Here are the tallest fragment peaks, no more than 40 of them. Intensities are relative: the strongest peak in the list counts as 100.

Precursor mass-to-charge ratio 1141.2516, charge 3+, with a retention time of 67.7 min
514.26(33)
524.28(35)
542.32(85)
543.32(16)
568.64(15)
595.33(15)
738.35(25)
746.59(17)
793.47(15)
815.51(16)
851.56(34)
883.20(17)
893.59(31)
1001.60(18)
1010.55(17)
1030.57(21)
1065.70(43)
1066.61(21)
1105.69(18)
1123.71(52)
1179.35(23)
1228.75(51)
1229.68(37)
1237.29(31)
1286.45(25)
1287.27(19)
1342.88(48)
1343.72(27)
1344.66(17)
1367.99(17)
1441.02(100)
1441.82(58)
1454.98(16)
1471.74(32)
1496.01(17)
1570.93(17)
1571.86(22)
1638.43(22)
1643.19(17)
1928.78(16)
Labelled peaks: 542.32 -> b5, 738.35 -> b7, 746.59 -> y7, 851.56 -> b8, 893.59 -> y8, 1030.57 -> y9, 1065.70 -> b10, 1066.61 -> b10 isotope, 1179.35 -> y22^2, 1228.75 -> y11, 1229.68 -> y11 isotope, 1286.45 -> y24^2, 1342.88 -> y25^2 or y12, 1441.02 -> y27^2, 1471.74 -> y13, 1496.01 -> b28^2, 1570.93 -> y14, 1571.86 -> b30-H2O^2, 1638.43 -> b31^2
First choice: LGFSHPVIVDAPEGITFAVENPTHFSVQGIDK (high, 90%)
Modified residues: none; Elemental formula: C157H237N39O47; Theoretical neutral mass: 3420.7354 Da; Matched intensity: 58%; Bond coverage: 12 of 31; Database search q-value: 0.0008; Order not fixed by the main ion series: L1-H5, P6-V7, V9-D10, A11-A18, E20-N21, P22-T23, S26-Q28, G29-D31

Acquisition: The specimen is from Cutibacterium granulosum DSM 20700. The digest was prepared with trypsin. The peptide ions were fragmented by CID; the mass spectrometer was Orbitrap Fusion Lumos. MS2 resolution: low (0.5 m/z tolerance).